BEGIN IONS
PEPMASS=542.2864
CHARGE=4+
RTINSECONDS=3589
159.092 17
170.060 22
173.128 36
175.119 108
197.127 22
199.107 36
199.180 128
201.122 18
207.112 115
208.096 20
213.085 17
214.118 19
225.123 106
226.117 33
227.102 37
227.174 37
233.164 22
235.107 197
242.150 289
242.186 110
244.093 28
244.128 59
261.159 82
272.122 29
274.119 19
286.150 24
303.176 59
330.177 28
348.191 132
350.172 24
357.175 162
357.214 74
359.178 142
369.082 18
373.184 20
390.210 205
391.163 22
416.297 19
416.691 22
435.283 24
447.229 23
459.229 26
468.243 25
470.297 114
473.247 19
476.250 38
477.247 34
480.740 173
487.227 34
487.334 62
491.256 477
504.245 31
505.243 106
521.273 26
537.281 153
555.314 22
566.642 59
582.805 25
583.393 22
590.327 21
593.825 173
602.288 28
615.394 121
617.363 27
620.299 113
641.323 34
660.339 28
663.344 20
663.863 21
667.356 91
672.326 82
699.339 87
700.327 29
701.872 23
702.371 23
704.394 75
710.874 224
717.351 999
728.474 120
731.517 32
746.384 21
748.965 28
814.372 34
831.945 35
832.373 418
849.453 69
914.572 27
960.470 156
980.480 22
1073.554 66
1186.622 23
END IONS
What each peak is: y1 = 175.119, y2 = 303.176, y3 = 390.210, y4 = 491.256, y5 = 620.299, y6 = 717.351, y6(2+) = 359.178, y7 = 832.373, y7(2+) = 416.691, y8 = 960.470, y8(2+) = 480.740, y9 = 1073.554, y9(2+) = 537.281, y10(2+) = 593.825, y11(2+) = 667.356, y12(2+) = 710.874, y13(2+) = 831.945, b2 = 242.150, b3 = 357.175, b4 = 504.245, b5 = 746.384, b7 = 980.480, y2-NH3 = 286.150, y3-NH3 = 373.184, y4-H2O = 473.247, y5-H2O = 602.288, y6-H2O = 699.339, y6-NH3 = 700.327, y6-H2O(2+) = 350.172, y7-H2O = 814.372, y12-H2O(2+) = 701.872, b2-NH3 = 225.123, a4 = 476.250, internal PE-CO = 199.107, internal LL-CO = 199.180, internal SF-CO = 207.112, internal DP = 213.085, internal PE = 227.102, internal LL = 227.174, internal FL-CO = 233.164, internal SF = 235.107, internal LK = 242.186, internal QD = 244.093, internal KD = 244.128, internal FL = 261.159, internal K[GG]S = 330.177, internal SFL = 348.191, internal LKD = 357.214, internal QDF = 391.163, internal LLKD = 470.297, internal FK[GG]S = 477.247, internal DFK[GG] = 505.243, internal K[GG]SFL = 590.327, y12-H2O(2+)+i = 702.371
Top candidate: LQDFK[GG]SFLLKDPETSQR (prob. 99%)
Chemical formula: C96H152N26O31
Theoretical neutral mass: 2165.1117 Da
Error: +2.2 ppm
Explained intensity: 82%
Backbone bonds with an ion: 15 of 16
Taxon: Mus musculus
Measured neutral mass: 2165.116 Da
Residues the ladder does not order: L1-Q2

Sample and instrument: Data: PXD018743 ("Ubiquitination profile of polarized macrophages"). The sample derives from Mus musculus. The sample: material: macrophages; treatment: interleukin-4; extract: K-ε-GG ubiquitin remnant peptide enrichment. enzyme=trypsin. The measurements used Q Exactive as the mass spectrometer and HCD for fragmentation.